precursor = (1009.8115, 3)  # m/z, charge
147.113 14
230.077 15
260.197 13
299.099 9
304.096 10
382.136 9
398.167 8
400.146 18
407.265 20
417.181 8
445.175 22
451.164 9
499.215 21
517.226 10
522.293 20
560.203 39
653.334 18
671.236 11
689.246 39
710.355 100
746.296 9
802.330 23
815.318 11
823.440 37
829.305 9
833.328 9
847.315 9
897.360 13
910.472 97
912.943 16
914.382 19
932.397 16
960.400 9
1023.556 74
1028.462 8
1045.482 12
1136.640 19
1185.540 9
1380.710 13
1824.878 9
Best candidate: NDSTVNDSVISAPSMEDEILSLGMDFIK (0.99)
Matched intensity: 89%
Backbone bonds with an ion: 18 of 27
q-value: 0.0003
Residues whose order the peaks leave open: N1-D2, S3-V5, N6-D7, S11-A12, P13-E16, D17-E18
Fragment assignments:
y1+: 147.11
b2+: 230.08
y2+: 260.20
b3-H2O+: 299.10
int. GMD: 304.10
b4-H2O+: 400.15
y3+: 407.27
int. LGMD: 417.18
int. PSME: 445.18
int. GMDF: 451.16
b5-H2O+: 499.22
b5+: 517.23
y4+: 522.29
int. PSMED: 560.20
y5+: 653.33
int. PSMEDE: 689.25
y6+: 710.36
b7+: 746.30
b8-H2O+: 815.32
y7+: 823.44
b8+: 833.33
y8+: 910.47
y16++: 912.94
b9-H2O+: 914.38
b9+: 932.40
y9+: 1023.56
b10-NH3+: 1028.46
b10+: 1045.48
y10+: 1136.64
b12-H2O+: 1185.54
y12+: 1380.71
y16+: 1824.88

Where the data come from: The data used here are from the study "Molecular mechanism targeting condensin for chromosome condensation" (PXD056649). The sample was taken from Saccharomyces cerevisiae. Sample conditions: material: recombinant full-length Sgo1 with condensin holo-complex; treatment: BS3 crosslinking; extract: gel band, GluC then trypsin digest. Enzymatic digestion was performed using trypsin. The peptides were measured on Orbitrap Fusion Lumos.